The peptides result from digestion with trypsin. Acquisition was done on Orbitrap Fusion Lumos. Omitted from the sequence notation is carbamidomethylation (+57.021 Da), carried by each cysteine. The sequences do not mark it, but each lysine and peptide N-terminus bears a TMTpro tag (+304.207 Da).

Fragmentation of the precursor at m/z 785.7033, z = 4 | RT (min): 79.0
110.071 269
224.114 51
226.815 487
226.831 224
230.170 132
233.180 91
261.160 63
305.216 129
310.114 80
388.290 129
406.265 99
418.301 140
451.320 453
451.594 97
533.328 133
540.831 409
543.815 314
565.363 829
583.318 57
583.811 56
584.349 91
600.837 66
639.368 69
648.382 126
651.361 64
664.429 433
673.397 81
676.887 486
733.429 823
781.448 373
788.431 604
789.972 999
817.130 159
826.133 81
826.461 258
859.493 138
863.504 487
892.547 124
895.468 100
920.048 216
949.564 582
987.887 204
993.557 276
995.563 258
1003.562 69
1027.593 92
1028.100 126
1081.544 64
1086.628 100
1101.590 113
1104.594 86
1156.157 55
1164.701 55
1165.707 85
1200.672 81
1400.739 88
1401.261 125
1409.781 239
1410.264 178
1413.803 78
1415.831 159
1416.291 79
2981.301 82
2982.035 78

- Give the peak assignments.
  b9 2+ 789.97
y2 565.36
b8 2+ 733.43
b16 3+ 788.43
y6 949.56
b10 2+ 863.50
b7 2+ 676.89
y1 451.32
y3 664.43
b4 2+ 540.83
y7 2+ 543.82
Imm-H 110.07
b11 2+ 920.05
b1 418.30
b2 533.33
cleaved tag 305.22
b6 2+ 648.38
b13 2+ iso1 1028.10
y5 892.55
y7 1086.63
b13 2+ 1027.59
b5 2+ 584.35
y8 1200.67
b17 3+ 826.13
int(HGD) 310.11
b6-H2O 2+ 639.37
y8 2+ 600.84
y9 2+ 651.36
int(IF) 261.16

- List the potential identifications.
  LDKDSQGLIFLTNHGDLVNK
Certainty: 99%
Could also be: none

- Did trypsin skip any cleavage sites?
  1 missed: after K3.

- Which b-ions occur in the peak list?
  b1, b2, b4, b5, b6, b7, b8, b9, b10, b11, b13, b16 and b17.

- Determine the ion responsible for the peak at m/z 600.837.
  m/z 600.837 is assigned as y8 2+, that is, the last 8 residues (NHGDLVNK), charge 2+.